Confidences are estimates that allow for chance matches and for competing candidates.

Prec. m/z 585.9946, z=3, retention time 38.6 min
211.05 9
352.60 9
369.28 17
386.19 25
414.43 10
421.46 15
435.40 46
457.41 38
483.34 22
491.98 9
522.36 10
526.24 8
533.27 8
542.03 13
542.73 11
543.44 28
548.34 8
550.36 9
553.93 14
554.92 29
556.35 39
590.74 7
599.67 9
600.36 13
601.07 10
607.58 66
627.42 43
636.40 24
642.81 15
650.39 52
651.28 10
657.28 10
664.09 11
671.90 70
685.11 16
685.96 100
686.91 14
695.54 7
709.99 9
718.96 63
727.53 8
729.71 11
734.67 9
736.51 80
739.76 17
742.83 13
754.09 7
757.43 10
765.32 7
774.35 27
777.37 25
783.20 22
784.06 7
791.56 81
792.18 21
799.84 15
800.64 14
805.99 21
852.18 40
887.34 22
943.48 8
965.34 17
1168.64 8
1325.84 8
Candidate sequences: {"[Carbamidomethyl]-AREEGIRLFAVAPNR": "65%"}
Observed mass: 1754.962 Da
What each peak is:
457.41,y4
556.35,y5 +V
627.42,y6 +A
774.35,y7 +F
887.34,y8 +L
522.36,y9++ +R
607.58,y11++ +GI
671.90,y12++ +E
736.51,y13++ +E
414.43,b3 +[Carbamidomethyl]-ARE
600.36,b5 +EG
435.40,b7++ +IR
491.98,b8++ +L
601.07,b10++ +FA
650.39,b11++ +V
685.96,b12++ +A
734.67,b13++ +P
791.56,b14++ +N
369.28,y3-NH3
757.43,y7-NH3
1325.84,y12-NH3
727.53,y13-H2O++
526.24,b4-NH3
695.54,b6-H2O
386.19,y3 or a3
543.44,b4 or y14+++

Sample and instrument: Material from Mus musculus was analysed. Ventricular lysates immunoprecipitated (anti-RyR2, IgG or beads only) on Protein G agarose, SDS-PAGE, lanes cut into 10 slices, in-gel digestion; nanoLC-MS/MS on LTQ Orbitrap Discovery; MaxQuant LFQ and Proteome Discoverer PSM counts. Recorded for this sample: material: heart ventricle lysate. The sample was digested using trypsin. Acquired on LTQ Orbitrap Discovery with CID. Fragments were measured at unit resolution, so match them within 0.5 m/z.